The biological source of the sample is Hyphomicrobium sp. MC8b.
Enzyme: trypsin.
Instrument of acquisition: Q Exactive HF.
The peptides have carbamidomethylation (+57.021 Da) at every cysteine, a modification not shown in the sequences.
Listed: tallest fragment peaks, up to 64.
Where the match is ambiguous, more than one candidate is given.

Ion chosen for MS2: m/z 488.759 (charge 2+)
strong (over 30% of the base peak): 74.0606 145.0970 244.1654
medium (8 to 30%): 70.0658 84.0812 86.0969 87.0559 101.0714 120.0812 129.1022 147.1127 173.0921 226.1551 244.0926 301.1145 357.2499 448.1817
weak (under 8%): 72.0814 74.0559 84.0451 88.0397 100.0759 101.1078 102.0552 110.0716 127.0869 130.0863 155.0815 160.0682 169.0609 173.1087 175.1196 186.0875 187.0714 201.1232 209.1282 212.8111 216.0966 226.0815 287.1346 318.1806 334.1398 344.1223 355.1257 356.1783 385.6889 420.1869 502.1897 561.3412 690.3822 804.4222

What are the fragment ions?
70.07 imm P
74.06 a1
84.05 imm E-H2O
84.08 imm K-NH3
86.10 imm L/I
87.06 imm N
101.11 imm K
102.06 imm E
120.08 imm F
129.10 y1-H2O
130.09 y1-NH3
145.10 a2
147.11 y1
155.08 b2-H2O
169.06 internal EG-H2O
173.09 b2
186.09 internal AN
187.07 internal EG
216.10 internal NE-CO
226.08 internal NE-H2O
226.16 y2-H2O
244.09 internal NE
244.17 y2
287.13 b3
301.11 internal NEG
318.18 internal GFL
334.14 internal EGF
357.25 y3
448.18 internal NEGF
561.34 y5
690.38 y6
804.42 y7

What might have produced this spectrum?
{"TANEGFLPK": "confident, 99%"}

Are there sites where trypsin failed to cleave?
Count: 0.